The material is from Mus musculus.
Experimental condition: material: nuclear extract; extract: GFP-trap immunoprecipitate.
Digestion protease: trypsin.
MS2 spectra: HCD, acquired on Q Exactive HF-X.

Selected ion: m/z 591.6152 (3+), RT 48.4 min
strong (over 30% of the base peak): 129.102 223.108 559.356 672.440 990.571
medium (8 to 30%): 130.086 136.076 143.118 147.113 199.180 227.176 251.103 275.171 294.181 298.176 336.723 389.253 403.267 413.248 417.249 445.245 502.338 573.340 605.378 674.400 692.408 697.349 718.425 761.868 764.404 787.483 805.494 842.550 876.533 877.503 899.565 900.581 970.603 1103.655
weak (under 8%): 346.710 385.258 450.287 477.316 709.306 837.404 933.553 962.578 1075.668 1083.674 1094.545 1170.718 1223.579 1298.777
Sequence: SYEAVEGSIKQGMSMR
Confidence in the match: highly likely
Not ruled out: none found
Chemical formula: C73H121N21O26S2
Monoisotopic mass: 1771.8233 Da
Error: +0.3 ppm
Intensity explained: 14%
Backbone bonds with an ion: 6 of 15
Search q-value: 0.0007
Order not fixed by the main ion series: S1-Y2, A4-V5, G7-I9, Q11-R16
Peak assignments:
223.108 a2
136.076 immonium Y
251.103 b2
761.868 y14^2+
697.349 y13^2+
837.404 y7
709.306 y6
1094.545 y10
1223.579 y11